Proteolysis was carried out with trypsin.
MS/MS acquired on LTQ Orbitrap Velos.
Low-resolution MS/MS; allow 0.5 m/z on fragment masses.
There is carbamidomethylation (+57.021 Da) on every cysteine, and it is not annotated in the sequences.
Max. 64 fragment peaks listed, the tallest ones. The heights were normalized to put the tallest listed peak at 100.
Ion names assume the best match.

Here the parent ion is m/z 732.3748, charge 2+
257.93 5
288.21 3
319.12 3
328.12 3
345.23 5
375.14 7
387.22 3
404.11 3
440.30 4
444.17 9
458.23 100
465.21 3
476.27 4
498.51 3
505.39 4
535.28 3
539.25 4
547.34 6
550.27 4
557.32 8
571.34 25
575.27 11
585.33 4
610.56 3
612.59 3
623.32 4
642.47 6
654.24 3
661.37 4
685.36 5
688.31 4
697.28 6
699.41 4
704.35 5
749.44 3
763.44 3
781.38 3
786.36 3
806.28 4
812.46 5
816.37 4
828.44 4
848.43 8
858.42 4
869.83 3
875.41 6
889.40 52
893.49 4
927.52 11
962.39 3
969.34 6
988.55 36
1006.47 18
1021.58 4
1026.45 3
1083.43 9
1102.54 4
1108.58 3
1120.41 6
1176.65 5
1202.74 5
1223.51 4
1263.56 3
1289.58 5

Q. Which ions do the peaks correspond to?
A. 458.23 is y4+ | 889.40 is y8+ | 988.55 is y9+ | 571.34 is y5+ | 1006.47 is b10+ | 575.27 is b6+ | 557.32 is b6-H2O+ | 875.41 is b9-H2O+ | 642.47 is y6+ | 547.34 is a6+ | 345.23 is b4+ | 1289.58 is b13+ | 1176.65 is y11+ | 440.30 is y4-H2O+ | 476.27 is b5+ | 1102.54 is y10-NH3+ | 893.49 is b9+ | 1263.56 is y12+ | 288.21 is b3+

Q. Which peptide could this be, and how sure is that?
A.
1) LSSGMVCSALPVSR	99%

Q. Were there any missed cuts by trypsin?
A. Missed sites: 0.

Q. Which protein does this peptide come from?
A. Eukaryotic translation initiation factor eIF2A family protein (CGC20_37435, A0A3S7WUM3), residues 185 to 198.

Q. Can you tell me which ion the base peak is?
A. That's y4+ at m/z 458.23, in other words the last 4 residues (PVSR), charge 1+.